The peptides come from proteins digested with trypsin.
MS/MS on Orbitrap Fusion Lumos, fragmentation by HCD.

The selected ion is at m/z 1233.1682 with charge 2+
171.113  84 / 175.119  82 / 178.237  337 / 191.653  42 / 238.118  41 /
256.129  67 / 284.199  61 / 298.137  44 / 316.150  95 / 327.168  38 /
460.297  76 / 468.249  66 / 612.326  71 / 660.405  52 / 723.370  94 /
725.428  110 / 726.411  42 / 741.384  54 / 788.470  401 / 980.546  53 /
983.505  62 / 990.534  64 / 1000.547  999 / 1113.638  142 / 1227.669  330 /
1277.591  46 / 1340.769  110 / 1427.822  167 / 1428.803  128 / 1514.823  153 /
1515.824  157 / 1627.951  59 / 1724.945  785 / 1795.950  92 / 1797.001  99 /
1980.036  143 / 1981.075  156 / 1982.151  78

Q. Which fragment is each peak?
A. 175.12 y1; 660.41 y6; 788.47 y8; 1000.55 y10; 1113.64 y11; 1227.67 y12; 1340.77 y13; 1514.82 y15; 1724.95 y17; 990.53 y20++; 171.11 b2; 284.20 b3; 741.38 b8; 983.51 y10-NH3; 468.25 b5-H2O; 723.37 b8-H2O; 238.12 int(PSA-H2O); 256.13 int(PSA); 316.15 int(LSD); 1515.82 y15 iso1

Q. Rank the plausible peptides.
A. AVLSDPSAPLSSINIPDGATVSVVR, probability 0.99

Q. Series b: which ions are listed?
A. b2, b3 and b8.

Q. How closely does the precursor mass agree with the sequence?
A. Theory gives m/z 1233.1659; the error is then +1.8 ppm.

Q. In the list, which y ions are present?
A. y1, y6, y8, y10, y11, y12, y13, y15, y17 and y20.